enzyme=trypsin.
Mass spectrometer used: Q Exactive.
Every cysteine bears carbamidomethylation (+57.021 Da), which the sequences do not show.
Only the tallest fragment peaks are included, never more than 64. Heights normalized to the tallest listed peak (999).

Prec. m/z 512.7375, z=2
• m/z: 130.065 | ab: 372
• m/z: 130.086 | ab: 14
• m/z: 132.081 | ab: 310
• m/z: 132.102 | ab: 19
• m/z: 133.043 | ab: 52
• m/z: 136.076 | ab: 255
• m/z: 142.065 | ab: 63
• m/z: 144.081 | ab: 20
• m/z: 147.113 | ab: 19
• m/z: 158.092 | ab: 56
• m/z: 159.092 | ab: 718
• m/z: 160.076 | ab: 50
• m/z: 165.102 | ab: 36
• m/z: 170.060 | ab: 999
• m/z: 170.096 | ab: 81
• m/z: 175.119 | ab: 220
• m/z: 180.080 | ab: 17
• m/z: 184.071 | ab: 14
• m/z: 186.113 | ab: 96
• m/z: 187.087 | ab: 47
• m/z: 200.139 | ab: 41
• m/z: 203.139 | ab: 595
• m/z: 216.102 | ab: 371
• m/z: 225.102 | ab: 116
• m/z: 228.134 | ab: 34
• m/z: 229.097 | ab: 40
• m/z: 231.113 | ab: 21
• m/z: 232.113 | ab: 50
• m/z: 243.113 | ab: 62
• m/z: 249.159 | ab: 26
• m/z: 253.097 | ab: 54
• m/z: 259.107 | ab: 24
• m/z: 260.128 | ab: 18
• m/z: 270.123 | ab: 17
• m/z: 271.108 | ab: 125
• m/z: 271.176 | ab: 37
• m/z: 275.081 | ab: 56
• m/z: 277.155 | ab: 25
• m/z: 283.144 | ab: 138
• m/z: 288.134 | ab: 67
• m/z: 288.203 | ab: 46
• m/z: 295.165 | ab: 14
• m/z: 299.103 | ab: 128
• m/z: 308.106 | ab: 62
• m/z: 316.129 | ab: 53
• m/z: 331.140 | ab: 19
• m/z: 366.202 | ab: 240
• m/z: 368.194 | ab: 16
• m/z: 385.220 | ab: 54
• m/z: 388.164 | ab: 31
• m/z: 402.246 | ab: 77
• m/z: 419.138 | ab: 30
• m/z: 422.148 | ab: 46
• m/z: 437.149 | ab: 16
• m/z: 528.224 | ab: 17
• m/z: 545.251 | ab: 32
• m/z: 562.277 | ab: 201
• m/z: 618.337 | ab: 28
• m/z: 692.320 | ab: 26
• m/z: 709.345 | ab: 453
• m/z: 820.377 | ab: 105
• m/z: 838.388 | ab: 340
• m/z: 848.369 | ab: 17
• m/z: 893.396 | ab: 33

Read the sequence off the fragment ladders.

The precursor's neutral mass is 1023.460 Da, given m/z 512.7375 and charge 2+.

y series, reading in from the C-terminus, initial value water plus a proton (19.018):
y1 175.119: +156.101 = R
y2 288.203: +113.084 = L/I
y3 402.246: +114.043 = N
y4 562.277: +160.031 = C(+57.02)
y5 709.345: +147.068 = F
y6 838.388: +129.043 = E
The last y ion falls 186.08 short of MH+, which corresponds to W

The sequence assigned to this spectrum is WEFCNLR, and its computed mass is 1023.460 Da. These steps cannot tell L from I.

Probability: 0.99
Assignments:
159.092	imm. W
709.345	y5
838.388	y6
175.119	y1
562.277	y4
820.377	y6-H2O
402.246	y3
288.134	a2
158.092	y1-NH3
385.220	y3-NH3
316.129	b2
133.043	imm. C(cam)
422.148	int FCN
288.203	y2
271.176	y2-NH3
545.251	y4-NH3
388.164	int CNL
419.138	int EFC-H2O
692.320	y5-NH3
437.149	int EFC